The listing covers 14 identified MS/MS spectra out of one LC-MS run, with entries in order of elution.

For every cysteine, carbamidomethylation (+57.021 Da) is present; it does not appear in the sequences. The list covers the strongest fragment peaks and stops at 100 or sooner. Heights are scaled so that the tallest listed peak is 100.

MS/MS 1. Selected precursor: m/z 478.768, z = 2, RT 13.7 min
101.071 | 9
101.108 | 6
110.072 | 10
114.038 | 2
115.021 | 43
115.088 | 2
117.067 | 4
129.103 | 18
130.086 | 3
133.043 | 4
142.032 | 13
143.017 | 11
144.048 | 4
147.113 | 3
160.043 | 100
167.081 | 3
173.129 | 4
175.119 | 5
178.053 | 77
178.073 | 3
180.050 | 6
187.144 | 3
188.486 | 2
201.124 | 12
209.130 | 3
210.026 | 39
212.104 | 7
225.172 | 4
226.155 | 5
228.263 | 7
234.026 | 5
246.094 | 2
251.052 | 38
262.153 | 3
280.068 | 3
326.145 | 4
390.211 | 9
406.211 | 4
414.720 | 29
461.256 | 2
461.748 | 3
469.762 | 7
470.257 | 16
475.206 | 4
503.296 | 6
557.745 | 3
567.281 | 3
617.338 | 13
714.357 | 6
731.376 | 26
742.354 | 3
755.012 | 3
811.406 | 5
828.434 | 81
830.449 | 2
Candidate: KPNNIQSR
Confidence: firm, 99%
Close rivals: none found
Formula: C39H69N15O13
Intensity explained: 34%
Matched peaks:
ion	m/z
imm Q	101.071
a1	101.108
y1	175.119
b2-NH3	209.130
b2	226.155
y2	262.153
int. PNN	326.145
y3	390.211
y7-NH3++	406.211
y7++	414.720
prec-H2O++	469.762
prec-NH3++	470.257
y4	503.296
y5	617.338
y6-NH3	714.357
y6	731.376
y7-NH3	811.406
y7	828.434

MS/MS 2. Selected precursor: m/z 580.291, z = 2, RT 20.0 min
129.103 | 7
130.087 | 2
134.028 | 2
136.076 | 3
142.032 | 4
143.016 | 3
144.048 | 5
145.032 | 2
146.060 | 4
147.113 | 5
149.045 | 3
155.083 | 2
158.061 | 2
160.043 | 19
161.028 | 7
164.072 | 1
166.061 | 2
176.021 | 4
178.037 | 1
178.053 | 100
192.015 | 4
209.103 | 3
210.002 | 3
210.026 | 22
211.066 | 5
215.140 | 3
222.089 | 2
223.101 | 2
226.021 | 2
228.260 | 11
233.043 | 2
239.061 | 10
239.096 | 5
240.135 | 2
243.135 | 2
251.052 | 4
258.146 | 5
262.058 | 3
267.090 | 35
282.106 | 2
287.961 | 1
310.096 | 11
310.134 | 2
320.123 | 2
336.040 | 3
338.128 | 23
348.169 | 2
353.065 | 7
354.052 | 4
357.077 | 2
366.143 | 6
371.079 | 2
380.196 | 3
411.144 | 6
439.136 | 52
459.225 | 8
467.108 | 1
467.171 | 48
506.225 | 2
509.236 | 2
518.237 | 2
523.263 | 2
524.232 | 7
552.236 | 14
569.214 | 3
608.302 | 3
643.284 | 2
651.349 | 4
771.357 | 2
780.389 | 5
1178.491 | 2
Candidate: LEHEVYNQK
Confidence: good, 90%
Close rivals: none found
Formula: C51H78N14O17
Intensity explained: 10%
Matched peaks:
ion	m/z
y1-H2O	129.103
y1-NH3	130.087
imm Y	136.076
y1	147.113
a2	215.140
b2	243.135
y2-NH3	258.146
b3	380.196
y7++	459.225
b4	509.236
b5	608.302
y5	651.349
b6	771.357
y6	780.389

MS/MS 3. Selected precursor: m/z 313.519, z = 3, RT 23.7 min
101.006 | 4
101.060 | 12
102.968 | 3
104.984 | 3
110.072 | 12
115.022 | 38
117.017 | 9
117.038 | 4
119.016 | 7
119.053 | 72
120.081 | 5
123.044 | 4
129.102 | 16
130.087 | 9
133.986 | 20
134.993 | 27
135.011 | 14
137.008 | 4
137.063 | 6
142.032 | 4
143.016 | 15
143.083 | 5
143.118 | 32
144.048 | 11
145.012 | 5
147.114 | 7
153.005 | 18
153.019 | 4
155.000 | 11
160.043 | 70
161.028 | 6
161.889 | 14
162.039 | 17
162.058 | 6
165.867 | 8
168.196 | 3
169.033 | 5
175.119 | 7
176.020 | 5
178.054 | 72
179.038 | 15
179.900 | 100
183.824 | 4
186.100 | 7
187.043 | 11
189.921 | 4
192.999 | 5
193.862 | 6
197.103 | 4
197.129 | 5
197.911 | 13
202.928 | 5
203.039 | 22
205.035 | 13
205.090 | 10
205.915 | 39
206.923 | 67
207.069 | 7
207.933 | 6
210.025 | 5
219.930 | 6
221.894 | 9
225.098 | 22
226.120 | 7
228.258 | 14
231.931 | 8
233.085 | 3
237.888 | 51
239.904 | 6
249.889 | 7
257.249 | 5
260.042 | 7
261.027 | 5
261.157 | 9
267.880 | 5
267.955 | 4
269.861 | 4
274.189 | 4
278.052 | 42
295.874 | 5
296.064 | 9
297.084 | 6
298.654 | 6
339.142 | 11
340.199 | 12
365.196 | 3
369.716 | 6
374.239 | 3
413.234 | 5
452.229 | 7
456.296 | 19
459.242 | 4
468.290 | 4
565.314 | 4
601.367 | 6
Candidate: ISHNIINK
Confidence: good, 90%
Close rivals: none found
Formula: C41H71N13O12
Intensity explained: 7%
Matched peaks:
ion	m/z
imm H	110.072
y1-H2O	129.102
y1-NH3	130.087
y1	147.114
y2	261.157
y6++	369.716
y3	374.239
y7++	413.234
b4	452.229
b5	565.314
y5	601.367

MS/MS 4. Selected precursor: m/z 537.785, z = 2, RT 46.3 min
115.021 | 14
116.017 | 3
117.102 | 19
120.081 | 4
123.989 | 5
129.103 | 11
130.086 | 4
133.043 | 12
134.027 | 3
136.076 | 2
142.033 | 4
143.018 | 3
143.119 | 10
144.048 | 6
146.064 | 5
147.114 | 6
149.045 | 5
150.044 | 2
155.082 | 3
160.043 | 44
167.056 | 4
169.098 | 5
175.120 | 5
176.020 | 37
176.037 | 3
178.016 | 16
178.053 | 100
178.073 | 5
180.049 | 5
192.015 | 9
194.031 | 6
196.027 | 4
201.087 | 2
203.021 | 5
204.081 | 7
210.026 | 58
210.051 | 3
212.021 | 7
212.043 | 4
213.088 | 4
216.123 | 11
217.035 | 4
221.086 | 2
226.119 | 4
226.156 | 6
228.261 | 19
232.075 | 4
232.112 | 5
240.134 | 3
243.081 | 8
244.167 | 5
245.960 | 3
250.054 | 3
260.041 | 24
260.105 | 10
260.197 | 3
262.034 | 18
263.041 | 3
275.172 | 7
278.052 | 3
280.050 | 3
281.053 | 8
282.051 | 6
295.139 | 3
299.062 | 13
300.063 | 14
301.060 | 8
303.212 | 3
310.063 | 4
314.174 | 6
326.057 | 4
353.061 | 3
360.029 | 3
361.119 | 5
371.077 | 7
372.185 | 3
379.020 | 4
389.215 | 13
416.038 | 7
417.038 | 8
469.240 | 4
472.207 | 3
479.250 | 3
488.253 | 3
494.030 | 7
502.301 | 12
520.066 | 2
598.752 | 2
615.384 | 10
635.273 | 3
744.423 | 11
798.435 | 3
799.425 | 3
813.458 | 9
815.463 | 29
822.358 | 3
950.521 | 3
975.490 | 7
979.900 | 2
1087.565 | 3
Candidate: VCAELINGAK
Confidence: good, 90%
Close rivals: none found
Formula: C45H79N13O15S
Intensity explained: 18%
Matched peaks:
ion	m/z
y1-H2O	129.103
y1-NH3	130.086
imm C(cam)	133.043
y1	147.114
a2	232.112
b2	260.105
y3	275.172
y4-NH3	372.185
y4	389.215
y9-H2O++	479.250
y9++	488.253
y5	502.301
y6	615.384
y7	744.423
y8-NH3	798.435
y8	815.463
y9	975.490

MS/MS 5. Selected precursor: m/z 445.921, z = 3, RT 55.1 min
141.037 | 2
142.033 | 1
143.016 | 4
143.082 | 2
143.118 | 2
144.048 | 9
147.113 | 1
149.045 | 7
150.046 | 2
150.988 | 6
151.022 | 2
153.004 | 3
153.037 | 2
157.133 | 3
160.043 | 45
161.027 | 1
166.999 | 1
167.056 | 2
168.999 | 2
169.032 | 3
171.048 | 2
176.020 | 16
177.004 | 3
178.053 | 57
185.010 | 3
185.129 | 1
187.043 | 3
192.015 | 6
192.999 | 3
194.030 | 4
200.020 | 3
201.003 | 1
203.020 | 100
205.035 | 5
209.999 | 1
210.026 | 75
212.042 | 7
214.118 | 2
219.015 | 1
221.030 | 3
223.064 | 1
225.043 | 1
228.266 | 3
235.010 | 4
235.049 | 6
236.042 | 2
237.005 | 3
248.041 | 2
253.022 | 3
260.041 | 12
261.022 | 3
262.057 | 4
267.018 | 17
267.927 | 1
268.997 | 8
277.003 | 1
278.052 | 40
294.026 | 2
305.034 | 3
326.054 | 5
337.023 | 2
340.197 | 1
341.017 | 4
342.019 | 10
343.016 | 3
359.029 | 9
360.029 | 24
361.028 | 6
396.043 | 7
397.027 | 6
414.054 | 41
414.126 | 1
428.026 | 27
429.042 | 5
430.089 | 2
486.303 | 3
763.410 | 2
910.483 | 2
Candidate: LAAAVFYNPNKK
Confidence: good, 90%
Close rivals: none found
Formula: C63H98N16O16
Intensity explained: 2%
Matched peaks:
ion	m/z
y1	147.113
a2	157.133
b2	185.129
y4	486.303
y6	763.410
y7	910.483

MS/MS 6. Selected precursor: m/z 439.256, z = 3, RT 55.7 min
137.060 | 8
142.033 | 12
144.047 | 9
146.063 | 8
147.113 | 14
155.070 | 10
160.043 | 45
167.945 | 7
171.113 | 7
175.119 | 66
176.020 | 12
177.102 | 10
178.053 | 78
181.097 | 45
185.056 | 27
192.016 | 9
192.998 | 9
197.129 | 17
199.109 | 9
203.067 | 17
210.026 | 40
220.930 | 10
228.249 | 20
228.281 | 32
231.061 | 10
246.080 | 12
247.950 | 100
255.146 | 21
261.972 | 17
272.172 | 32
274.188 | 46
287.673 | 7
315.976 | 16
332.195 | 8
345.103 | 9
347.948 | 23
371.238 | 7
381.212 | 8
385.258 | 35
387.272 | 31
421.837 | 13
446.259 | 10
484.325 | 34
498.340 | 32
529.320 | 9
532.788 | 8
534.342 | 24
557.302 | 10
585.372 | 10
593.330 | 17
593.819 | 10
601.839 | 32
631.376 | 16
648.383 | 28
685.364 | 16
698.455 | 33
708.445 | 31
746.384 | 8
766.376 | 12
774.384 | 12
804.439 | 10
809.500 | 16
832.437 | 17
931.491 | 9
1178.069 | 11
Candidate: ITRGEQFVIPR
Confidence: firm, 99%
Close rivals: none found
Formula: C59H98N18O16
Intensity explained: 24%
Matched peaks:
ion	m/z
y1	175.119
b2-H2O	197.129
y2-NH3	255.146
y2	272.172
b3	371.238
y3	385.258
y4	484.325
b5	557.302
y10-NH3++	593.330
y10++	601.839
b6	685.364
a7	804.439
b7	832.437
b8	931.491
Likely also present: DDNFIVR [z=2] - b2 231.061, y2 274.188, b3 345.103, y3 387.272, y4 534.342, y5 648.383

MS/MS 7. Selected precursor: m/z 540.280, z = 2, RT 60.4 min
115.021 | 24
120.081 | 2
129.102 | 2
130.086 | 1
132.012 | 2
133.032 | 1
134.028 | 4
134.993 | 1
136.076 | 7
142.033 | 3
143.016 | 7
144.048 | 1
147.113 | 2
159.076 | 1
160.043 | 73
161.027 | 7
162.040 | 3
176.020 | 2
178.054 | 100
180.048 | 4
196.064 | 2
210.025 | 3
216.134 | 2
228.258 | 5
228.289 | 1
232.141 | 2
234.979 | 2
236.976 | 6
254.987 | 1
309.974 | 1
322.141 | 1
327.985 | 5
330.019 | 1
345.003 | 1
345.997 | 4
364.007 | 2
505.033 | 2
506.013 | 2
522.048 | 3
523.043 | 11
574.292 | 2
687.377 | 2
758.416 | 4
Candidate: TGYALNLDGR
Confidence: good, 90%
Close rivals: none found
Formula: C46H74N14O16
Intensity explained: 6%
Matched peaks:
ion	m/z
imm Y	136.076
b2	159.076
y2	232.141
b3	322.141
y5	574.292
y6	687.377
y7	758.416

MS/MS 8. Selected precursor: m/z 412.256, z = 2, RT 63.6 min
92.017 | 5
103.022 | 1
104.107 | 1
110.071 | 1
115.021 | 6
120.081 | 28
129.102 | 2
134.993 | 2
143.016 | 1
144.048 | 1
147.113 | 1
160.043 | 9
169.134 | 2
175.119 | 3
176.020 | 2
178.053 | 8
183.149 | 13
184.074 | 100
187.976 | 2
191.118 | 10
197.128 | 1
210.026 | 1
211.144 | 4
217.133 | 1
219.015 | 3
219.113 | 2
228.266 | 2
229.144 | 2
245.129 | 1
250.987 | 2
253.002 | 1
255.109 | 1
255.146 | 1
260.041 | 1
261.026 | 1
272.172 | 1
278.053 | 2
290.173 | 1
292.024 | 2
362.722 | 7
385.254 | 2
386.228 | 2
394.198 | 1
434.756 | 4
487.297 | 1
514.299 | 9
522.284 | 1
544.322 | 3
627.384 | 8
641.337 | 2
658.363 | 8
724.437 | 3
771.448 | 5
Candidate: VPIEIPR
Confidence: good, 90%
Close rivals: none found
Formula: C38H66N10O10
Intensity explained: 14%
Matched peaks:
ion	m/z
a2	169.134
y1	175.119
b2	197.128
y2-NH3	255.146
y2	272.172
y6++	362.722
y3	385.254
y4	514.299
y5	627.384
y6	724.437

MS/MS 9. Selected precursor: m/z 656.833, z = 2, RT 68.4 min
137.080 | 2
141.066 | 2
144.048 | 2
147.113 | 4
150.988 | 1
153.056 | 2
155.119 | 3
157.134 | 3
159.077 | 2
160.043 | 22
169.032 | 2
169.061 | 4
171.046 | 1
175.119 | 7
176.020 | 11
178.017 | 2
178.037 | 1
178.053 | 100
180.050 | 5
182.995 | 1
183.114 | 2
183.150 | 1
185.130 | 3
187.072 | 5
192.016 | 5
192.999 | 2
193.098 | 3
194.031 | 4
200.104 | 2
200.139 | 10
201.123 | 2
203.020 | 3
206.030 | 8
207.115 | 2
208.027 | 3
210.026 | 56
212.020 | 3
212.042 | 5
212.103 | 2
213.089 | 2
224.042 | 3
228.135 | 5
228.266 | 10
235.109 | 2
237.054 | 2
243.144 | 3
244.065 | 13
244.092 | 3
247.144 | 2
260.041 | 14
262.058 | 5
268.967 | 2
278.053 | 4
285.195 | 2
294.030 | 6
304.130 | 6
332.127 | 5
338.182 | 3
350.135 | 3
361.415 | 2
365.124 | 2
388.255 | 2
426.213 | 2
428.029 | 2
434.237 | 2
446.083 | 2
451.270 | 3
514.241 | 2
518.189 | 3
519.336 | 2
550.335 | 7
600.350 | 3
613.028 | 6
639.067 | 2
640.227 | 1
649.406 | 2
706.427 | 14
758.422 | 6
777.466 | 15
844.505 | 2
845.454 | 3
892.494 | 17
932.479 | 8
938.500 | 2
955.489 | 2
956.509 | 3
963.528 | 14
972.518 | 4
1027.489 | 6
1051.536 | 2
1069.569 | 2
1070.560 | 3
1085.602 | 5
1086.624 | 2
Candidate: EGYADAGVVIYR
Confidence: firm, 99%
Close rivals: none found
Formula: C59H89N15O19
Intensity explained: 19%
Matched peaks:
ion	m/z
a2	159.077
b2-H2O	169.061
y1	175.119
b2	187.072
b3-H2O	332.127
y2	338.182
b3	350.135
y3-NH3	434.237
y3	451.270
b5-H2O	518.189
y4	550.335
y5	649.406
y6	706.427
y7	777.466
y8	892.494
y9	963.528

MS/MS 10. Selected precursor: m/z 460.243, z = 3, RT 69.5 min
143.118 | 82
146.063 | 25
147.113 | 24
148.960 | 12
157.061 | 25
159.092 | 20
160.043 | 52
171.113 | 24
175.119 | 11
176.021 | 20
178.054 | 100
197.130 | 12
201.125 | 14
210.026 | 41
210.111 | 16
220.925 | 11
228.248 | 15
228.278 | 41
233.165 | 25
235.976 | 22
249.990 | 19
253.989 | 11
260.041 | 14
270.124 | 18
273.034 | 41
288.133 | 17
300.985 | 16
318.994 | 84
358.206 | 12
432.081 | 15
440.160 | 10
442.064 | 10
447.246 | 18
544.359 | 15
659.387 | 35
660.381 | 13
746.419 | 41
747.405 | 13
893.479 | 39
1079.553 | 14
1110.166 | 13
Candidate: AVEWFSDQLRK
Confidence: firm, 99%
Close rivals: none found
Formula: C63H95N17O18
Intensity explained: 29%
Matched peaks:
ion	m/z
a2	143.118
y1	147.113
imm W	159.092
b2	171.113
y7++	447.246
y4	544.359
y5	659.387
y6	746.419
y7	893.479
y8	1079.553

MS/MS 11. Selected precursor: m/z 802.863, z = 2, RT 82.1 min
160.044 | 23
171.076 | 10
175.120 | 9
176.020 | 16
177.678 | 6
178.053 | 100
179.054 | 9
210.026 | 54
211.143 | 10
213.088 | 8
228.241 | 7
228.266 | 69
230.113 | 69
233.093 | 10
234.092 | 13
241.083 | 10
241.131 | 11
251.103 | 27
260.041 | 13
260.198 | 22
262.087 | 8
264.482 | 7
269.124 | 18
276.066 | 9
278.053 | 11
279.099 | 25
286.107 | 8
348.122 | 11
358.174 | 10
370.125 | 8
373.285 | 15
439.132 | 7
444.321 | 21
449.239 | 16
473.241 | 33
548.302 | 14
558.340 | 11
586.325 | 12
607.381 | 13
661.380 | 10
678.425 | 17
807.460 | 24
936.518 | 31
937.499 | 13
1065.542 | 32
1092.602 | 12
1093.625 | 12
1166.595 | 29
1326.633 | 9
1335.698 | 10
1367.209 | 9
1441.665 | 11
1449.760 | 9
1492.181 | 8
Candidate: YDCTEEEAYALLK
Confidence: firm, 99%
Close rivals: none found
Formula: C70H105N15O26S
Intensity explained: 30%
Matched peaks:
ion	m/z
a2	251.103
y2	260.198
b2	279.099
y3	373.285
b3	439.132
y4	444.321
y5	607.381
y6-NH3	661.380
y6	678.425
y7	807.460
y8	936.518
y9	1065.542
y10	1166.595
y11	1326.633
y12	1441.665

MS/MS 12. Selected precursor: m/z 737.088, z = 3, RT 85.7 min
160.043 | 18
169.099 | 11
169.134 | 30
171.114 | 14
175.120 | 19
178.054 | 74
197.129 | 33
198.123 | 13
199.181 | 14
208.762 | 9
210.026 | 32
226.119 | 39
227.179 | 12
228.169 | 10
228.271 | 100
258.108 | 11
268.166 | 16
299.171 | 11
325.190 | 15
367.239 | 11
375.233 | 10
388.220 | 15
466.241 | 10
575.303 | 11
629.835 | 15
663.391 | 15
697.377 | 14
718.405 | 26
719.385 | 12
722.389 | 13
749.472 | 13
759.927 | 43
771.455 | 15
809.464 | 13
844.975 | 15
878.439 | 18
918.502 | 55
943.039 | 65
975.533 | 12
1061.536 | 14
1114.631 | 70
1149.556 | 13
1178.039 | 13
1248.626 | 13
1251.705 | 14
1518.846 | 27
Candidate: VPQPVAVPVAHPVPVPYSVTR
Confidence: firm, 99%
Close rivals: none found
Formula: C104H165N27O26
Intensity explained: 50%
Matched peaks:
ion	m/z
a2	169.134
int. VA	171.114
y1	175.120
b2	197.129
int. PQ-CO	198.123
int. PQ	226.119
int. PVA	268.166
b3	325.190
y3	375.233
y6	722.389
y14++	759.927
b8-NH3	771.455
y15++	809.464
y16++	844.975
y8	918.502
y18++	943.039
y10	1114.631
y11	1251.705
y14	1518.846

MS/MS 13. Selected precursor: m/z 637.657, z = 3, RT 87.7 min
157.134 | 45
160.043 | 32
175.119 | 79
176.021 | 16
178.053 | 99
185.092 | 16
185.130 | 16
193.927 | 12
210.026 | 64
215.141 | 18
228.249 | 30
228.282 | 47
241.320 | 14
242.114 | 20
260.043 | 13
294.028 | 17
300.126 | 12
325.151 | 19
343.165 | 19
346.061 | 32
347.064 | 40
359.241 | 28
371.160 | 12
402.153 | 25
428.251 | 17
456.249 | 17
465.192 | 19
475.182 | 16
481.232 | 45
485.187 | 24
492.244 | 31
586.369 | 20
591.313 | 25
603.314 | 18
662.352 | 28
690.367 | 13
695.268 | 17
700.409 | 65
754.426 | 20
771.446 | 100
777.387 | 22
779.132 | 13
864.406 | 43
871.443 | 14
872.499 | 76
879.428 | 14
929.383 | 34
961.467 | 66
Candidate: AIPGSTIFYPSDAVSTER
Confidence: good, 90%
Close rivals: none found
Formula: C85H131N21O29
Intensity explained: 33%
Matched peaks:
ion	m/z
a2	157.134
y1	175.119
b2	185.130
int. PGS	242.114
int. PGST	343.165
int. PSDA	371.160
int. PGSTI	456.249
y9++	481.232
y4	492.244
y5	591.313
int. PGSTIF	603.314
y6	662.352
y7	777.387
y8	864.406
y9	961.467

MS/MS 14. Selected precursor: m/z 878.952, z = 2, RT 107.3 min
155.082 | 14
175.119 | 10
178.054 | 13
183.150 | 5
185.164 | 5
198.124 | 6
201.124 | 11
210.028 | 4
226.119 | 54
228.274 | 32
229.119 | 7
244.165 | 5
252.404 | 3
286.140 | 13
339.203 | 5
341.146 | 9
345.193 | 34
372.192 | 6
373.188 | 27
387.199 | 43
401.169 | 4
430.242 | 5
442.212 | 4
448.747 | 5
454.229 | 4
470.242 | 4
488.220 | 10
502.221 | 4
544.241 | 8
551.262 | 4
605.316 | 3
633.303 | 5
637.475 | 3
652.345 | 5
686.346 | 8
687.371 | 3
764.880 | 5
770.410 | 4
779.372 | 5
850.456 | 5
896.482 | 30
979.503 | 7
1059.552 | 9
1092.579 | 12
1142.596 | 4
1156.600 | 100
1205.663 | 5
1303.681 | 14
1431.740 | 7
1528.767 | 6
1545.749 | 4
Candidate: DIPGAFPYPIIADPDR
Confidence: firm, 99%
Close rivals: none found
Formula: C82H121N19O24
Intensity explained: 63%
Matched peaks:
ion	m/z
int. PG	155.082
y1	175.119
a2	201.124
int. PGA	226.119
b2	229.119
int. IPGA	339.203
int. PGAF	373.188
y3	387.199
y8++	448.747
b5	454.229
int. PGAFP	470.242
y4	502.221
int. PGAFPY	633.303
y11++	652.345
y6	686.346
y14++	764.880
y8	896.482
y9	1059.552
y10	1156.600
y11	1303.681
y13	1431.740
y14	1528.767

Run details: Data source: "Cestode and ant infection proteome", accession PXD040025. The sample is from Temnothorax nylanderi. The study asks how the cestode Anomotaenia brevis changes its ant intermediate host Temnothorax nylanderi, which lives longer and changes behaviour and colour when infected. Haemolymph proteomes of infected ants and uninfected ants were compared to find parasite-secreted proteins and shifts in host proteins. Protein digestion was performed with trypsin. How were the spectra acquired? On Q Exactive HF, using HCD.